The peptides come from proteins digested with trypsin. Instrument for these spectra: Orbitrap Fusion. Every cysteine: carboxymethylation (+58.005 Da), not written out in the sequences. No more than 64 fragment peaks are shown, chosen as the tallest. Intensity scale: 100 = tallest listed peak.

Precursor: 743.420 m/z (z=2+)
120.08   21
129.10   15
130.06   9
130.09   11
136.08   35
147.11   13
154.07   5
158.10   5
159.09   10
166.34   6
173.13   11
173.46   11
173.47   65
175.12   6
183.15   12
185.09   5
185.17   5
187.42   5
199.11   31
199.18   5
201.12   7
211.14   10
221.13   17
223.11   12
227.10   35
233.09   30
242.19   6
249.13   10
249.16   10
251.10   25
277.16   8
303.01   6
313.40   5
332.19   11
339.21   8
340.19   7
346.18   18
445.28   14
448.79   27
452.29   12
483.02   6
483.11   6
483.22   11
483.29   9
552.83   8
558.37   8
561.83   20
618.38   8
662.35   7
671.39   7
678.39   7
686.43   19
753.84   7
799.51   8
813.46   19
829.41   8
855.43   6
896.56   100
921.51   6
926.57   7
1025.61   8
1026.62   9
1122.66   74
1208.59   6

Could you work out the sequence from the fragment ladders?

The precursor appears at m/z 743.420 with charge 2+; its neutral mass is 1484.825 Da.

y series, reading in from the C-terminus, initial value water plus a proton (19.018):
y1 147.11: +128.09 = K
y3 332.19: +185.08 = a gap that fits A + N, or G + Q (order open)
y4 445.28: +113.09 = L/I
y5 558.37: +113.09 = L/I
y6 686.43: +128.06 = Q
y7 799.51: +113.08 = L/I
y8 896.56: +97.05 = P
y9 1025.61: +129.05 = E
y10 1122.66: +97.05 = P
Last y -> MH+ (whole peptide): 363.17 = a gap (residues unknown)

The steps fix [363.17]PEPLQLL[185.08]K, where a mass stands for residues that they leave open. L stands for leucine or isoleucine, which have the same mass.

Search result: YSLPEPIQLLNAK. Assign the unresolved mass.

Gap 363.17 -> YSL (363.179)
Gap 185.08 -> NA (185.080)
Calculated mass 1484.824 Da; observed 1484.825 Da.

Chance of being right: 99%
Identified fragments: y1 at 147.11, y3 at 332.19, y4 at 445.28, y5 at 558.37, y6 at 686.43, y7 at 799.51, y8 at 896.56, y8(2+) at 448.79, y9 at 1025.61, y10 at 1122.66, y10(2+) at 561.83, y11(2+) at 618.38, b2 at 251.10, y1-H2O at 129.10, y1-NH3 at 130.09, y2-NH3 at 201.12, y10-H2O(2+) at 552.83, b2-H2O at 233.09, b3-H2O at 346.18, a2 at 223.11, int LP-CO at 183.15, int PE-CO at 199.11, int LP at 211.14, int PE at 227.10, int PIQ at 339.21, int PIQL at 452.29, int PEPIQL at 678.39, imm. Y at 136.08, y9 iso1 at 1026.62